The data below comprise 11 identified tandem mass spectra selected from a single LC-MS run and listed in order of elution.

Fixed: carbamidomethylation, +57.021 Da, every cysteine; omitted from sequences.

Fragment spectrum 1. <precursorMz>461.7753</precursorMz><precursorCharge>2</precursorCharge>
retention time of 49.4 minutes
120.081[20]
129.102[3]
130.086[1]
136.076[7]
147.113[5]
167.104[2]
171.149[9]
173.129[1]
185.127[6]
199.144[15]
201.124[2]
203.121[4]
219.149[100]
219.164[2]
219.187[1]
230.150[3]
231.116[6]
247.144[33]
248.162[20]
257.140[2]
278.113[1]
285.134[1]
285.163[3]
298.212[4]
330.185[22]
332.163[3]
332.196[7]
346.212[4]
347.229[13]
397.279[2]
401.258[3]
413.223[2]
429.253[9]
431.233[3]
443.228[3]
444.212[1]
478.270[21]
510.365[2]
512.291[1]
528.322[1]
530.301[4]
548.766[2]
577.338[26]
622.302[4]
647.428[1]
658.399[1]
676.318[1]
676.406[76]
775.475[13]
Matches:
1. FVVVMVTK [99%]
Matched intensity: 88%; Backbone bonds with an ion: 7 of 7; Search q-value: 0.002
Matched peaks: 147.11 -> y1 +K, 248.16 -> y2 +T, 347.23 -> y3 +V, 478.27 -> y4 +M, 577.34 -> y5 +V, 676.41 -> y6 +V, 775.48 -> y7 +V, 247.14 -> b2 +FV, 346.21 -> b3 +V, 129.10 -> y1-H2O, 130.09 -> y1-NH3, 230.15 -> y2-H2O, 658.40 -> y6-H2O, 219.15 -> a2, 171.15 -> int. VV-CO, 173.13 -> int. VT-CO, 199.14 -> int. VV, 201.12 -> int. VT, 203.12 -> int. VM-CO, 231.12 -> int. VM, 298.21 -> int. VVV, 330.19 -> int. VVM, 332.16 -> int. MVT, 429.25 -> int. VVVM, 431.23 -> int. VMVT, 120.08 -> immonium F

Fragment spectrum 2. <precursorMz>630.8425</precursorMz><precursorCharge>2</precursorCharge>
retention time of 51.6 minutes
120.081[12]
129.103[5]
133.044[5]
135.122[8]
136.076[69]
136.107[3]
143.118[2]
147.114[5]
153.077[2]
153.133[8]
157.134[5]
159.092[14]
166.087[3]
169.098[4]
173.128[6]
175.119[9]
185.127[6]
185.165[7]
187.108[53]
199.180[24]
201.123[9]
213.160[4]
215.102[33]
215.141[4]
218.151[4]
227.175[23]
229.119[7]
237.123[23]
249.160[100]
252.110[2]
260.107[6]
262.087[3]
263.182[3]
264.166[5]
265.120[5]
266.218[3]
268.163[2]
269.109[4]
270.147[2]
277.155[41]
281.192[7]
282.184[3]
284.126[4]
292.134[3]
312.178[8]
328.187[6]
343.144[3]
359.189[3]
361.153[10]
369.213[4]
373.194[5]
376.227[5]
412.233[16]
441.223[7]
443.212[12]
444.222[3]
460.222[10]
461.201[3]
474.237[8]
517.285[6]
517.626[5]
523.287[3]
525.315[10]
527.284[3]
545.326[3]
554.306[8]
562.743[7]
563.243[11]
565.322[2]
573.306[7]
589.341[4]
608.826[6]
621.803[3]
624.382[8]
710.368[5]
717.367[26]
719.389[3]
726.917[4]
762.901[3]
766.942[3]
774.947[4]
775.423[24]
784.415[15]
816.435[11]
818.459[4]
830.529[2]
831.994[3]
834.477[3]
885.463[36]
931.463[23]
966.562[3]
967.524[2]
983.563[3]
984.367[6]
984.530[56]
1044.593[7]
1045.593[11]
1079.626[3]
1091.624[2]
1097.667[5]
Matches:
1. YIVTCVIMQK[Label:13C(6)] [99%]
Matched intensity: 43%; Backbone bonds with an ion: 8 of 9; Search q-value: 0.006
Matched peaks: 153.13 -> y1 +K[Label:13C(6)], 281.19 -> y2 +Q, 412.23 -> y3 +M, 525.32 -> y4 +I, 624.38 -> y5 +V, 784.42 -> y6 +C, 885.46 -> y7 +T, 984.53 -> y8 +V, 277.16 -> b2 +YI, 376.23 -> b3 +V, 135.12 -> y1-H2O, 136.11 -> y1-NH3, 263.18 -> y2-H2O, 264.17 -> y2-NH3, 249.16 -> a2, 343.14 -> int. VTC-H2O, 361.15 -> int. VTC, 373.19 -> int. CVI, 460.22 -> int. VTCV, 474.24 -> int. IVTC, 133.04 -> immonium C(cam), 136.08 -> immonium Y

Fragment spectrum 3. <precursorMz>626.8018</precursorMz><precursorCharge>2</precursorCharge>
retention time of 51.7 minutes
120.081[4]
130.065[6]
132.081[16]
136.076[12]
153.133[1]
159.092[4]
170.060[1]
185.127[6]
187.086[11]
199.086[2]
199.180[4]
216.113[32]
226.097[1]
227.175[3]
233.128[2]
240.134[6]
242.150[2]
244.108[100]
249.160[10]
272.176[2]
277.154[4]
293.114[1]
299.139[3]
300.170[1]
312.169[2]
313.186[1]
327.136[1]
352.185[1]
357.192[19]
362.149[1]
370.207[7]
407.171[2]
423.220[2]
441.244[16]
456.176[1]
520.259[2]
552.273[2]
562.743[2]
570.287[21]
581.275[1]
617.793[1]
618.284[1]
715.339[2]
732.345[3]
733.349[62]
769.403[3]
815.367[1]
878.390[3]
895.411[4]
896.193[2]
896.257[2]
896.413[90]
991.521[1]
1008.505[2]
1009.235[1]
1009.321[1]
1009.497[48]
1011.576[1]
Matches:
1. GWLYYEAGQR[Label:13C(6)15N(4)] [99%]
Matched intensity: 83%; Backbone bonds with an ion: 8 of 9; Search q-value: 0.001
Matched peaks: 185.13 -> y1 +R[Label:13C(6)15N(4)], 313.19 -> y2 +Q, 370.21 -> y3 +G, 441.24 -> y4 +A, 570.29 -> y5 +E, 733.35 -> y6 +Y, 896.41 -> y7 +Y, 1009.50 -> y8 +L, 244.11 -> b2 +GW, 357.19 -> b3 +L, 520.26 -> b4 +Y, 552.27 -> y5-H2O, 715.34 -> y6-H2O, 226.10 -> b2-H2O, 216.11 -> a2, 617.79 -> precursor-H2O 2+, 618.28 -> precursor-NH3 2+, 249.16 -> int. LY-CO, 272.18 -> int. WL-CO, 277.15 -> int. LY, 293.11 -> int. YE, 299.14 -> int. YY-CO, 300.17 -> int. WL, 327.14 -> int. YY, 456.18 -> int. YYE, 136.08 -> immonium Y, 159.09 -> immonium W

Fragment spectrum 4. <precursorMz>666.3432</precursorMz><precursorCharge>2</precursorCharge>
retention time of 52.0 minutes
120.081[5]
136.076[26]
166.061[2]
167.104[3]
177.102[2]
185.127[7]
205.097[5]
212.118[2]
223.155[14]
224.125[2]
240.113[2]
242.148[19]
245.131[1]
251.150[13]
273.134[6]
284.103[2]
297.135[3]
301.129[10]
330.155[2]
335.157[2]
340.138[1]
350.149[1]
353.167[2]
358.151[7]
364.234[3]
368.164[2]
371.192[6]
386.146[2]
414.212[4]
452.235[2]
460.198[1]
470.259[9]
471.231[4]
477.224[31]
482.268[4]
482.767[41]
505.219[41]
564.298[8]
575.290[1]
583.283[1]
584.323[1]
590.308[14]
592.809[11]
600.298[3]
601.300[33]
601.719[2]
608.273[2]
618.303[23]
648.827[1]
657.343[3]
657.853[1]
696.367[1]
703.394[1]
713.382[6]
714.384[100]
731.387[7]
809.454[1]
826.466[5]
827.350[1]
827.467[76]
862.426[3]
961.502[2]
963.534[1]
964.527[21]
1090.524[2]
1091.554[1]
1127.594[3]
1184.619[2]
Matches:
1. FGYHIIMVEGR[Label:13C(6)15N(4)] [99%]
Matched intensity: 92%; Backbone bonds with an ion: 10 of 10; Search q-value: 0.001
Matched peaks: 185.13 -> y1 +R[Label:13C(6)15N(4)], 242.15 -> y2 +G, 371.19 -> y3 +E, 470.26 -> y4 +V, 601.30 -> y5 +M, 714.38 -> y6 +I, 827.47 -> y7 +I, 964.53 -> y8 +H, 482.77 -> y8 2+, 1127.59 -> y9 +Y, 564.30 -> y9 2+, 1184.62 -> y10 +G, 592.81 -> y10 2+, 205.10 -> b2 +FG, 368.16 -> b3 +Y, 505.22 -> b4 +H, 618.30 -> b5 +I, 731.39 -> b6 +I, 862.43 -> b7 +M, 961.50 -> b8 +V, 696.37 -> y6-H2O, 809.45 -> y7-H2O, 350.15 -> b3-H2O, 600.30 -> b5-H2O, 713.38 -> b6-H2O, 177.10 -> a2, 477.22 -> a4, 590.31 -> a5, 703.39 -> a6, 657.34 -> precursor-H2O 2+, 223.16 -> int. HI-CO, 245.13 -> int. IM, 251.15 -> int. HI, 273.13 -> int. YH-CO, 301.13 -> int. YH, 358.15 -> int. GYH, 364.23 -> int. HII, 414.21 -> int. YHI, 471.23 -> int. GYHI, 120.08 -> immonium F, 136.08 -> immonium Y, 657.85 -> precursor-H2O 2+ iso1

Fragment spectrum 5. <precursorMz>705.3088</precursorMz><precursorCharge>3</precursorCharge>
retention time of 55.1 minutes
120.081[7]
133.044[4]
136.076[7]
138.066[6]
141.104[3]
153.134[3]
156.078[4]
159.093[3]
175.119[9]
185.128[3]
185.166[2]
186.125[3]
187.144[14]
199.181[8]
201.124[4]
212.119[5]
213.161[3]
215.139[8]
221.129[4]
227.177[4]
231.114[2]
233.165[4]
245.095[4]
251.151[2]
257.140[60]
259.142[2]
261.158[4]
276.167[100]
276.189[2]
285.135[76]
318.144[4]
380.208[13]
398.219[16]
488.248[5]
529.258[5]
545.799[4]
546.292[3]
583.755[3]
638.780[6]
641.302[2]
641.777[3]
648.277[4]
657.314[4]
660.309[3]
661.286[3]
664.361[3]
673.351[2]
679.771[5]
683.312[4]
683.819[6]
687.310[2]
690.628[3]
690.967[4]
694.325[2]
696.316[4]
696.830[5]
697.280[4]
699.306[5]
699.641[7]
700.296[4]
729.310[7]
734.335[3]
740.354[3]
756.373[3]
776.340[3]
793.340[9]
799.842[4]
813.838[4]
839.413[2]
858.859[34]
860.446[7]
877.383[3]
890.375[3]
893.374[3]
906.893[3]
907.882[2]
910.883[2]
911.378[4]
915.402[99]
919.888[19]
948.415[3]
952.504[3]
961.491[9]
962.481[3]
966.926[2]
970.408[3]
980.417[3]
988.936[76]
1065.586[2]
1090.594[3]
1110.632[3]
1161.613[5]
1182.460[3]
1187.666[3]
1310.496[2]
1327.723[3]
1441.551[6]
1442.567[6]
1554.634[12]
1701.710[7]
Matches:
1. HFIMQVVCEATQCPDTR plus a sodium ion in place of a proton (+21.982 Da), site not determined [90%]
Matched peaks: 175.12 -> y1 +R, 276.17 -> y2 +T, 488.25 -> y4 +PD, 648.28 -> y5 +C, 776.34 -> y6 +Q, 877.38 -> y7 +T, 948.42 -> y8 +A, 679.77 -> y11 2+ +VCE[Cation:Na], 729.31 -> y12 2+ +V, 793.34 -> y13 2+ +Q, 858.86 -> y14 2+ +M, 915.40 -> y15 2+ +I, 988.94 -> y16 2+ +F, 285.14 -> b2 +HF, 398.22 -> b3 +I, 529.26 -> b4 +M, 657.31 -> b5 +Q, 583.76 -> b9 2+, 813.84 -> b13 2+, 919.89 -> b15 2+ +PD, 970.41 -> b16 2+ +T, 259.14 -> y2-NH3, 906.89 -> y15-NH3 2+, 980.42 -> y16-NH3 2+, 380.21 -> b3-H2O, 661.29 -> b11-NH3 2+, 910.88 -> b15-H2O 2+, 911.38 -> b15-NH3 2+, 257.14 -> a2, 699.31 -> precursor-H2O 3+, 699.64 -> precursor-NH3 3+, 233.17 -> int. FI-CO, 261.16 -> int. FI, 120.08 -> immonium F, 133.04 -> immonium C(cam)

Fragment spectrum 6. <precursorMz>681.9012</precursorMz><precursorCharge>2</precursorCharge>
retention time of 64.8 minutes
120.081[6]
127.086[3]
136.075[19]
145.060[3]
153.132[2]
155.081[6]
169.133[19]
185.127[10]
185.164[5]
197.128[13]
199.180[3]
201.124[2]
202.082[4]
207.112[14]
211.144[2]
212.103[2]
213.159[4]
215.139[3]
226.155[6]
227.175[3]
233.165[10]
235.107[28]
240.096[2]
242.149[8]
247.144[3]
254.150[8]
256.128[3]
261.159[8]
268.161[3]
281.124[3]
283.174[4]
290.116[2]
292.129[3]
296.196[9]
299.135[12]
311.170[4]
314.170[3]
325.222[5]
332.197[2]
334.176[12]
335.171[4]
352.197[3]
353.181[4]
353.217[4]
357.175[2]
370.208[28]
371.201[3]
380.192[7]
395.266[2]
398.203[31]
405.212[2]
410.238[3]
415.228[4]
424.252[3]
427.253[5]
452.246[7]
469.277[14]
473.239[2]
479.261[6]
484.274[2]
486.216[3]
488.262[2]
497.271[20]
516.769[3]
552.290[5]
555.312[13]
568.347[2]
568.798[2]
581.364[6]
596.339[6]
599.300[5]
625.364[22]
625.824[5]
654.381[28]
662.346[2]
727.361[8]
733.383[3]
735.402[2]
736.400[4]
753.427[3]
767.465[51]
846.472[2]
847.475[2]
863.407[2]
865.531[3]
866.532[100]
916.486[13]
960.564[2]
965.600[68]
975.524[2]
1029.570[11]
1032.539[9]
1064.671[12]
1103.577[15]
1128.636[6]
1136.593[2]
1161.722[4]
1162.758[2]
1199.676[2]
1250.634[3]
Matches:
1. SGGPVVVLVQLER[Label:13C(6)15N(4)] [99%]
Matched intensity: 61%; Backbone bonds with an ion: 11 of 12; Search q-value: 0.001
Matched peaks: 185.13 -> y1 +R[Label:13C(6)15N(4)], 314.17 -> y2 +E, 427.25 -> y3 +L, 555.31 -> y4 +Q, 654.38 -> y5 +V, 767.47 -> y6 +L, 866.53 -> y7 +V, 965.60 -> y8 +V, 1064.67 -> y9 +V, 1161.72 -> y10 +P, 581.36 -> y10 2+, 145.06 -> b2 +SG, 202.08 -> b3 +G, 299.14 -> b4 +P, 398.20 -> b5 +V, 497.27 -> b6 +V, 596.34 -> b7 +V, 281.12 -> b4-H2O, 380.19 -> b5-H2O, 479.26 -> b6-H2O, 370.21 -> a5, 469.28 -> a6, 568.35 -> a7, 127.09 -> int. GP-CO, 155.08 -> int. GP, 169.13 -> int. PV-CO, 185.16 -> int. VL-CO, 197.13 -> int. PV, 212.10 -> int. GGP, 213.16 -> int. VL, 242.15 -> int. QL, 254.15 -> int. GPV, 296.20 -> int. PVV, 311.17 -> int. GGPV, 353.22 -> int. GPVV, 395.27 -> int. PVVV

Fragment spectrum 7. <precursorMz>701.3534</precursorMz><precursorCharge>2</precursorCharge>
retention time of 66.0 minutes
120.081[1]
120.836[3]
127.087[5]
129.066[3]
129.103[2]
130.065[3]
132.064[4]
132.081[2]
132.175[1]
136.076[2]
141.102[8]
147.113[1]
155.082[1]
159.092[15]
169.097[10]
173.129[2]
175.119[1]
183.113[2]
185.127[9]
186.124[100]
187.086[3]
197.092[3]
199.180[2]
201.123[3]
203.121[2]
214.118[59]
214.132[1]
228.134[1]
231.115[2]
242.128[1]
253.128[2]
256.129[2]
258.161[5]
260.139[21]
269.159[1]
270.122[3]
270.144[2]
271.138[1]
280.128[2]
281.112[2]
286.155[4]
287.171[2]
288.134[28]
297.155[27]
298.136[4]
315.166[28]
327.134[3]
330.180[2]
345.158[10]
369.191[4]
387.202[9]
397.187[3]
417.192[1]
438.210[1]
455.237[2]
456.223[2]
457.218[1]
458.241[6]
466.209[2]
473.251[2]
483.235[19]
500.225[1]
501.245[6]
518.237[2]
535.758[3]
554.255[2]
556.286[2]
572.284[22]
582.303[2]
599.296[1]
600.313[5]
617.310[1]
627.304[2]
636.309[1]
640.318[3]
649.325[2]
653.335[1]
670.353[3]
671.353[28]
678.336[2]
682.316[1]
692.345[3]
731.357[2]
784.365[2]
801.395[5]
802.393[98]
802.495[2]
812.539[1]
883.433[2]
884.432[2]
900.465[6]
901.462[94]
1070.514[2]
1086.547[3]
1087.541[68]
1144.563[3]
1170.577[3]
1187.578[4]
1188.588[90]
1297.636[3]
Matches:
1. NVTWVMVNLCR[Label:13C(6)15N(4)] [99%]
Matched intensity: 85%; Backbone bonds with an ion: 9 of 10; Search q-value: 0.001
Matched peaks: 185.13 -> y1 +R[Label:13C(6)15N(4)], 345.16 -> y2 +C, 458.24 -> y3 +L, 572.28 -> y4 +N, 671.35 -> y5 +V, 802.39 -> y6 +M, 901.46 -> y7 +V, 1087.54 -> y8 +W, 1188.59 -> y9 +T, 214.12 -> b2 +NV, 315.17 -> b3 +T, 501.25 -> b4 +W, 600.31 -> b5 +V, 731.36 -> b6 +M, 884.43 -> y7-NH3, 1070.51 -> y8-NH3, 535.76 -> y8-NH3 2+, 1170.58 -> y9-H2O, 197.09 -> b2-NH3, 297.16 -> b3-H2O, 298.14 -> b3-NH3, 483.24 -> b4-H2O, 582.30 -> b5-H2O, 186.12 -> a2, 287.17 -> a3, 473.25 -> a4, 692.35 -> precursor-H2O 2+, 173.13 -> int. VT-CO, 183.11 -> int. VT-H2O, 201.12 -> int. VT, 203.12 -> int. VM-CO, 228.13 -> int. NL, 231.12 -> int. VM, 258.16 -> int. WV-CO, 260.14 -> int. TW-CO, 270.12 -> int. TW-H2O, 286.16 -> int. WV, 288.13 -> int. TW, 330.18 -> int. VMV, 369.19 -> int. VTW-H2O, 387.20 -> int. VTW, 417.19 -> int. WVM, 518.24 -> int. TWVM, 159.09 -> immonium W

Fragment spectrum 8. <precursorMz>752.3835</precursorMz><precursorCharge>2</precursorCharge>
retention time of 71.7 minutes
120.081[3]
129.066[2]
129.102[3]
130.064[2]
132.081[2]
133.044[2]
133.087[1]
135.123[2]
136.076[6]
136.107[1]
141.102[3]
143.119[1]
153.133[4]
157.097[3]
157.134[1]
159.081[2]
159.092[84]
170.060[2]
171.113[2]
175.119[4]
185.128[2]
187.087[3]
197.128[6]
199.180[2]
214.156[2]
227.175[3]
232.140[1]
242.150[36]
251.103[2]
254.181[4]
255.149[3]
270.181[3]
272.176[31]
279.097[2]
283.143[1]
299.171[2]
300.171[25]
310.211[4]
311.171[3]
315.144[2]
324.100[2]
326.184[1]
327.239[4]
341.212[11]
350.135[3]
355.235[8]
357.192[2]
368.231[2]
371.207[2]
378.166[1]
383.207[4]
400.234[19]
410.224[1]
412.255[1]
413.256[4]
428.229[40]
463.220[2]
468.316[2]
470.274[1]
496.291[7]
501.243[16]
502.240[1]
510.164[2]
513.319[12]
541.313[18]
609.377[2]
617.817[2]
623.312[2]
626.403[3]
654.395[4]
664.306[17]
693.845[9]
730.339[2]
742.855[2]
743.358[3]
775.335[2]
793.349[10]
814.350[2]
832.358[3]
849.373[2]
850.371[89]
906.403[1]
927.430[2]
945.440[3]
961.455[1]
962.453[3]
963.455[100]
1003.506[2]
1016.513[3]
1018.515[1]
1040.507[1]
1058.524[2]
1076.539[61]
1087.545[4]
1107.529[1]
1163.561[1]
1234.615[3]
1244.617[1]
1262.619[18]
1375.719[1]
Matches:
1. GALWILGEYCSTK[Label:13C(6)] [99%]
Matched intensity: 82%; Backbone bonds with an ion: 11 of 12; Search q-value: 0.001
Matched peaks: 153.13 -> y1 +K[Label:13C(6)], 254.18 -> y2 +T, 341.21 -> y3 +S, 501.24 -> y4 +C, 664.31 -> y5 +Y, 793.35 -> y6 +E, 850.37 -> y7 +G, 963.46 -> y8 +L, 1076.54 -> y9 +I, 1262.62 -> y10 +W, 129.07 -> b2 +GA, 242.15 -> b3 +L, 428.23 -> b4 +W, 541.31 -> b5 +I, 654.40 -> b6 +L, 1163.56 -> b10, 135.12 -> y1-H2O, 136.11 -> y1-NH3, 775.34 -> y6-H2O, 832.36 -> y7-H2O, 945.44 -> y8-H2O, 1058.52 -> y9-H2O, 1244.62 -> y10-H2O, 214.16 -> a3, 400.23 -> a4, 513.32 -> a5, 626.40 -> a6, 143.12 -> int. LG-CO, 157.13 -> int. AL-CO, 171.11 -> int. LG, 185.13 -> int. AL, 199.18 -> int. IL-CO, 227.18 -> int. IL, 272.18 -> int. LW-CO, 300.17 -> int. LW, 324.10 -> int. YC, 350.14 -> int. GEY, 371.21 -> int. ALW, 413.26 -> int. LWI, 463.22 -> int. LGEY, 470.27 -> int. WILG, 510.16 -> int. GEYC, 133.04 -> immonium C(cam), 136.08 -> immonium Y, 159.09 -> immonium W, 502.24 -> y4 iso1

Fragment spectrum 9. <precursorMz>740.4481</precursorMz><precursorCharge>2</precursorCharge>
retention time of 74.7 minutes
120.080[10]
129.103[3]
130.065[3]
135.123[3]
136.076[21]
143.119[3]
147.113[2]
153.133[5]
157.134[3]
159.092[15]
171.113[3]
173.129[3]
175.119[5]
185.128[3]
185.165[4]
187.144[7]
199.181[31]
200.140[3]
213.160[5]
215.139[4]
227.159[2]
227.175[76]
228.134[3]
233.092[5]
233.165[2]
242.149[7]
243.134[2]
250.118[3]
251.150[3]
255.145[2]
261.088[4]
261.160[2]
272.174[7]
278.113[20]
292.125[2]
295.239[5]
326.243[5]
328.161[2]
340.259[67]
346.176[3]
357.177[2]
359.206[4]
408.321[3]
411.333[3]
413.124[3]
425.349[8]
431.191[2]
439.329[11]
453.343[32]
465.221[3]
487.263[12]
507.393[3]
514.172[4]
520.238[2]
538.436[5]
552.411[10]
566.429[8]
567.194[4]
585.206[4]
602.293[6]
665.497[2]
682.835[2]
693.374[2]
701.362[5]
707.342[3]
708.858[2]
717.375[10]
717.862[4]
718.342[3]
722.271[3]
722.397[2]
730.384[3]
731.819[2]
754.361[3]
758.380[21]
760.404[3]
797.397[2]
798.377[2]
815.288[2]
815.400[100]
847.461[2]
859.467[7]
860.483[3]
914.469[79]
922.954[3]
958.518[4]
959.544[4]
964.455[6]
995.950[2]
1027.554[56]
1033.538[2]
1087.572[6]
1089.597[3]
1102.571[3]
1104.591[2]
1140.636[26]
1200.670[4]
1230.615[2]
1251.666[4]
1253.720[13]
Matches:
1. LLLLLVGGVDQSPR [99%]
Matched intensity: 66%; Backbone bonds with an ion: 12 of 13; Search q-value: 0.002
Matched peaks: 175.12 -> y1 +R, 272.17 -> y2 +P, 359.21 -> y3 +S, 487.26 -> y4 +Q, 602.29 -> y5 +D, 701.36 -> y6 +V, 758.38 -> y7 +G, 815.40 -> y8 +G, 914.47 -> y9 +V, 1027.55 -> y10 +L, 1140.64 -> y11 +L, 1253.72 -> y12 +L, 227.18 -> b2 +LL, 340.26 -> b3 +L, 453.34 -> b4 +L, 566.43 -> b5 +L, 665.50 -> b6 +V, 255.15 -> y2-NH3, 797.40 -> y8-H2O, 798.38 -> y8-NH3, 199.18 -> a2, 425.35 -> a4, 538.44 -> a5, 185.17 -> int. LV-CO, 213.16 -> int. LV, 326.24 -> int. LLV, 439.33 -> int. LLLV

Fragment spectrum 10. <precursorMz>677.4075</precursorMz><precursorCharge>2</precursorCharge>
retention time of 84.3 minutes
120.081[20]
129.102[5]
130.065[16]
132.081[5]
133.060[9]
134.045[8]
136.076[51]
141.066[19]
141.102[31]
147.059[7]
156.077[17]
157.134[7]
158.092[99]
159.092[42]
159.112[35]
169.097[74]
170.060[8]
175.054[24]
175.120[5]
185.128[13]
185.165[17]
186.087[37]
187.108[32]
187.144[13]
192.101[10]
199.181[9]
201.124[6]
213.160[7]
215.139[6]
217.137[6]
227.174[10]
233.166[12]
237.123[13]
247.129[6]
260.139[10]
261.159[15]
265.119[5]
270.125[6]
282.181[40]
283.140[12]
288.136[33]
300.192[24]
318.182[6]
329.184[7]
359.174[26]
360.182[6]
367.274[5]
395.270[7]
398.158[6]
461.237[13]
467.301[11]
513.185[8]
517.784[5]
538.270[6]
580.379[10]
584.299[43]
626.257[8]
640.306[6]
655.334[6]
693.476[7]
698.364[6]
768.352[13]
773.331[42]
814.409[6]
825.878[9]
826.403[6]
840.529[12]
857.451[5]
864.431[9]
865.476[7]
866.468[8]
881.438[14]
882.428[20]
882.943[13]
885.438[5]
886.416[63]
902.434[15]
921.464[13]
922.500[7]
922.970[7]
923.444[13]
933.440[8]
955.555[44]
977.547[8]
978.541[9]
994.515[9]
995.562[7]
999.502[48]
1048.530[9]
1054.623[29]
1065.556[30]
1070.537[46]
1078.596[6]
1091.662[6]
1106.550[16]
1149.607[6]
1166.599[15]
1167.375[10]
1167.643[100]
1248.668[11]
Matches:
1. SVLVDFLIGSGLK[Label:13C(6)] [99%]
Matched intensity: 19%; Backbone bonds with an ion: 5 of 12; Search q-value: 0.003
Matched peaks: 580.38 -> y6, 840.53 -> y8 +FL, 955.56 -> y9 +D, 1054.62 -> y10 +V, 187.11 -> b2 +SV, 300.19 -> b3 +L, 169.10 -> b2-H2O, 282.18 -> b3-H2O, 159.11 -> a2, 120.08 -> immonium F

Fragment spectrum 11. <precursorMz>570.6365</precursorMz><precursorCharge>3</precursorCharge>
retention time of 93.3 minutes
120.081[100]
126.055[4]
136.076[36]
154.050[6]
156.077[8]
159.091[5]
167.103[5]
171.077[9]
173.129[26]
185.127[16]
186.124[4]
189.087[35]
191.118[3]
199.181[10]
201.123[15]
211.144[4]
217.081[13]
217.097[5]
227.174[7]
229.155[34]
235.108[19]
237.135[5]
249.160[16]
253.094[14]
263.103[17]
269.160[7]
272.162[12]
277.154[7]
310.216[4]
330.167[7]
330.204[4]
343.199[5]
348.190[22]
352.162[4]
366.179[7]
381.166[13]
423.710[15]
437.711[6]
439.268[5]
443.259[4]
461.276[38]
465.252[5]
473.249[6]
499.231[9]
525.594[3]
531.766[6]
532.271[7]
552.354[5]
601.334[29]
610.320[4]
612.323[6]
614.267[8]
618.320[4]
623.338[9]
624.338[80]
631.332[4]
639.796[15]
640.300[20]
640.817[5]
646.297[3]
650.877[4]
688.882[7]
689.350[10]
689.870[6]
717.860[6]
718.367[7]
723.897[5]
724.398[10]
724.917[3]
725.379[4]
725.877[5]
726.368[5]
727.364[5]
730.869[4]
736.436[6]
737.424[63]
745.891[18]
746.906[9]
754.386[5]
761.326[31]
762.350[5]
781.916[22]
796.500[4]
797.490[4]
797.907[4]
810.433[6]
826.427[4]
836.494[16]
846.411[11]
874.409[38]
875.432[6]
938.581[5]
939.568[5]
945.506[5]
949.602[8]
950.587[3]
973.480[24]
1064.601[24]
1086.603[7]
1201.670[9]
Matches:
1. FDFVHDLVLYLYR[Label:13C(6)15N(4)] [99%]
Matched intensity: 57%; Backbone bonds with an ion: 11 of 12; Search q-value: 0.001
Matched peaks: 185.13 -> y1 +R[Label:13C(6)15N(4)], 348.19 -> y2 +Y, 461.28 -> y3 +L, 624.34 -> y4 +Y, 737.42 -> y5 +L, 836.49 -> y6 +V, 1064.60 -> y8 +DL, 1201.67 -> y9 +H, 601.33 -> y9 2+, 724.40 -> y11 2+ +FV, 781.92 -> y12 2+ +D, 263.10 -> b2 +FD, 646.30 -> b5 +FVH, 761.33 -> b6 +D, 381.17 -> b6 2+, 874.41 -> b7 +L, 437.71 -> b7 2+, 973.48 -> b8 +V, 443.26 -> y3-H2O, 754.39 -> b12-H2O 2+, 235.11 -> a2, 846.41 -> a7, 237.14 -> int. VH, 249.16 -> int. LY-CO, 253.09 -> int. HD, 277.15 -> int. LY, 352.16 -> int. VHD, 366.18 -> int. HDL, 465.25 -> int. VHDL, 499.23 -> int. DFVH, 120.08 -> immonium F, 136.08 -> immonium Y

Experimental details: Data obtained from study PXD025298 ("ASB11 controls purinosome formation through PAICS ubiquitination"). The sample was obtained from Homo sapiens. The study asks how the E3 ligase adaptor ASB11 controls purinosome formation through ubiquitination of the purine synthesis enzyme PAICS. Cells overexpressing ASB11 (heavy SILAC) or an empty vector (light SILAC) were treated with MG132 and mixed, and ubiquitinated peptides were enriched to map ASB11 substrates. Conditions of this sample: material: kidney cells; treatment: proteasome inhibitor MG132; dose: 1 mM; time: 16 hours; medium: SILAC DMEM with 10% dialyzed fetal bovine serum; extract: K-ε-GG ubiquitin remnant peptide enrichment; method: SILAC (heavy Arg10/Lys6 vs light), Orbitrap Elite; silac mix: ASB11 overexpression (heavy) vs empty vector (light). Proteolysis was carried out with trypsin. These are HCD spectra.